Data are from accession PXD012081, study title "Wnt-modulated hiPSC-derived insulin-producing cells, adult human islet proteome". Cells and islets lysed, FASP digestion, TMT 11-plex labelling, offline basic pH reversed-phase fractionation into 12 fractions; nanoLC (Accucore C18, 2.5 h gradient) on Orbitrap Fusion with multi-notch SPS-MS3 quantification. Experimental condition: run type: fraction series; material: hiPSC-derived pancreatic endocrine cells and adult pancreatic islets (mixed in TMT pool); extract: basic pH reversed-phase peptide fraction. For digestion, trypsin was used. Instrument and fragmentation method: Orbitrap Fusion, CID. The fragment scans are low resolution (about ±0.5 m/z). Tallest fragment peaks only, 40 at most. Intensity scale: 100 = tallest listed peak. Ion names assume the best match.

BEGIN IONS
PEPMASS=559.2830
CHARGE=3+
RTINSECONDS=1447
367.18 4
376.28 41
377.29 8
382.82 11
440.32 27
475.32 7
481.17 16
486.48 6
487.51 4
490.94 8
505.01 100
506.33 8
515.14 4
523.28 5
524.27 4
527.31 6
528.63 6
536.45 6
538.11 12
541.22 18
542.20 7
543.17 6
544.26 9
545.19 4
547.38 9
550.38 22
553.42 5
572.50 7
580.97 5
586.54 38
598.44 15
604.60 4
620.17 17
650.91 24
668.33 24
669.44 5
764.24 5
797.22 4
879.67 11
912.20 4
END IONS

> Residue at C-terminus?
Lysine, written K.

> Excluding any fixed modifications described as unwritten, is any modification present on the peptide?
Modified: yes (a TMT 6/10/11-plex tag on the N-terminus and a TMT 6/10/11-plex tag on K10).

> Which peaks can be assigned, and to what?
367.18 b1, 376.28 y1, 377.29 y1 isotope, 382.82 b5++, 440.32 b6++, 481.17 b2, 505.01 b7++ or y2, 586.54 b8++, 598.44 y8++, 650.91 b9++, 668.33 y3, 669.44 y3 isotope, 764.24 b5

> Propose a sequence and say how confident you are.
(+229.16)-HNPGEDEYEK(+229.16), 99%

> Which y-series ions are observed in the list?
y1, y3 and y8.

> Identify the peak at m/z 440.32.
Peak m/z 440.32 -> b6++: the first 6 residues (HNPGED), charge 2+.